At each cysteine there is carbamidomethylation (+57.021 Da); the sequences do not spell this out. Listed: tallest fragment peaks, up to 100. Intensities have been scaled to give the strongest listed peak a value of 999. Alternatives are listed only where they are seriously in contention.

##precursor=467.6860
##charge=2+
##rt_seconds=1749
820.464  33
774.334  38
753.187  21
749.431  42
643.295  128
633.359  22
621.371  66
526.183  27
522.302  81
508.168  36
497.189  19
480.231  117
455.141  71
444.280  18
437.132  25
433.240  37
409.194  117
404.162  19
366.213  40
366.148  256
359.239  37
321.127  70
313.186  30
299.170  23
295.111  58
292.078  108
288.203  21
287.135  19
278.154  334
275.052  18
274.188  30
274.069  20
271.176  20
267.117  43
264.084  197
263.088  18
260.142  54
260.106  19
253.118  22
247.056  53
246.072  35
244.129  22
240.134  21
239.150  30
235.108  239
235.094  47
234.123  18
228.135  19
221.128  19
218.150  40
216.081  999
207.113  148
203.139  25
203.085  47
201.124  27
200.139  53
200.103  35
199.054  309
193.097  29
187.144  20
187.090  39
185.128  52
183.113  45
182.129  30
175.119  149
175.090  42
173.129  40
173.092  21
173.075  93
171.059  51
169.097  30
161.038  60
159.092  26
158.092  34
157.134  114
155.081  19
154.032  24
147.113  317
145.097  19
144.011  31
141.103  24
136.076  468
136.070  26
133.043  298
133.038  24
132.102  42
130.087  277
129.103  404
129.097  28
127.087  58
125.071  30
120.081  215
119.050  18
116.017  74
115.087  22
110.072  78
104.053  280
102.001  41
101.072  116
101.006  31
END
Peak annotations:
- y1+ +K, 147.11
- y2+ +M, 278.15
- y3+ +M, 409.19
- y4+ +A, 480.23
- y5+ +Y, 643.30
- y6+ +M, 774.33
- b2+ +CM, 292.08
- b3+ +Y, 455.14
- b4+ +A, 526.18
- y1-H2O+, 129.10
- y1-NH3+, 130.09
- y2-H2O+, 260.14
- b2-H2O+, 274.07
- b3-H2O+, 437.13
- b4-H2O+, 508.17
- a1+, 133.04
- a2+, 264.08
- int(MYA), 366.15
- int(MYAM), 497.19
- imm(M), 104.05
- imm(Y), 136.08
Likeliest peptide: CMYAMMK (very strong)
Mods: only the fixed ones
Chemical formula: C38H63N9O10S4
Precursor error: -0.7 ppm
Intensity explained: 43%
Protein's organism: Macrostomum lignano
Residues the ladder does not order: none
Probable second peptide in the scan: IAQVYAIR (2+, m/z 467.28): y1+ 175.12, b2+ 185.13, y2+ 288.20, b3+ 313.19, y3+ 359.24, y4+ 522.30, y5+ 621.37, y6+ 749.43, y7+ 820.46

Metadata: The sample comes from Macrostomum lignano. The sample: strain: DV1. The digesting enzyme was trypsin. Spectra from Q Exactive, fragmentation method HCD.